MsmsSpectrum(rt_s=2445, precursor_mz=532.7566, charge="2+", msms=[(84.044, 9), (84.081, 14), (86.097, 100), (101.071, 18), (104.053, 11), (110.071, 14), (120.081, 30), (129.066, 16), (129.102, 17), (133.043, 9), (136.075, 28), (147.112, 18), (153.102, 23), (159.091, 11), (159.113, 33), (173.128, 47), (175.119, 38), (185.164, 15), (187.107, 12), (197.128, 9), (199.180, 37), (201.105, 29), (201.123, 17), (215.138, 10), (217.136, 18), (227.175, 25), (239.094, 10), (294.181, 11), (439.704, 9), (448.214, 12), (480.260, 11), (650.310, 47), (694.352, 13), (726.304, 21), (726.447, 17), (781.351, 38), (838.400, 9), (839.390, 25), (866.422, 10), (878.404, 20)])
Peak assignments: 175.119 (y1), 650.310 (y6), 781.351 (y7), 878.404 (y8), 439.704 (y8++), 187.107 (b2), 159.113 (a2), 104.053 (imm. M)
Assignment: SVPMGGMMVR
Est. probability: 80%
Runners-up: none

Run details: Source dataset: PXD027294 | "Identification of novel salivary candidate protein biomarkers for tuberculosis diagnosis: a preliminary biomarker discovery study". The sample analysed here came from Homo sapiens. Sample details: material: saliva. The proteins had been digested by trypsin. Recorded with HCD fragmentation (instrument: Q Exactive).